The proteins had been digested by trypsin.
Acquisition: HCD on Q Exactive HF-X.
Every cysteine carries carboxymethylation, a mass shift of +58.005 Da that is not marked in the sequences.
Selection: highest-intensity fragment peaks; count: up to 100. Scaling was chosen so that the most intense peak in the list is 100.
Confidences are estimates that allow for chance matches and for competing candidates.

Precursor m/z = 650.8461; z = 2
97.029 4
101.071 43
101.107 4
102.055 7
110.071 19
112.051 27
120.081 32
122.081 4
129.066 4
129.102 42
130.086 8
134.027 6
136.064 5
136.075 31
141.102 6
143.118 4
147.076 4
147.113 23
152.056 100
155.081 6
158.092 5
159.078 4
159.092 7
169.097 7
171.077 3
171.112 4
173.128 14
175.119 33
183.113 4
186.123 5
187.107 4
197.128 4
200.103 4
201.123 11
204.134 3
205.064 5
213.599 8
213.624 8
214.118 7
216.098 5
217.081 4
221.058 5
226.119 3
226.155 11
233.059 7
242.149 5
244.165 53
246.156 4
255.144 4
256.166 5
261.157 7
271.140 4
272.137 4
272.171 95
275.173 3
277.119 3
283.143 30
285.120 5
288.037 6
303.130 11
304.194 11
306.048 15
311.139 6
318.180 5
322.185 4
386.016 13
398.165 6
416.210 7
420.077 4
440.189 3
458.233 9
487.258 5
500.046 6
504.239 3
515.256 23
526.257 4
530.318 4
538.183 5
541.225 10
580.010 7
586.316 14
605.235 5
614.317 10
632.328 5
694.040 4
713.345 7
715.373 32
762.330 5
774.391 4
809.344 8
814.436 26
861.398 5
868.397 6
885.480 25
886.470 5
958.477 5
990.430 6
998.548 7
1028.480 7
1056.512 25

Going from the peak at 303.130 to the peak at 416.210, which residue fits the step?
Gap 113.080: leucine or isoleucine (L/I), residue mass 113.084.

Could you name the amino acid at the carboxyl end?
R, arginine.

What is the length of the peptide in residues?
Number of residues: 13.

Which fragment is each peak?
101.07 is imm. Q; 102.06 is imm. E; 147.08 is a(2); 158.09 is y(1)-NH3; 175.12 is y(1); 285.12 is b(3)-H2O; 303.13 is b(3); 416.21 is b(4); 458.23 is y(4); 487.26 is b(5); 515.26 is y(5); 586.32 is b(6); 614.32 is y(6); 715.37 is y(7); 814.44 is y(8); 885.48 is y(9); 998.55 is y(10)

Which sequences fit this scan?
SSQLAVTVGPGER (very strong, 99%)

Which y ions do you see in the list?
y1, y4, y5, y6, y7, y8, y9 and y10.

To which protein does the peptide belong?
Immunoglobulin superfamily member 8 (Igsf8, Q8R366, Mus musculus), residues 300 to 312 (shared; other genes: 1).

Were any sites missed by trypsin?
Zero.

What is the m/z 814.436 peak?
Peak m/z 814.436 -> y(8): the last 8 residues (VTVGPGER), charge 1+.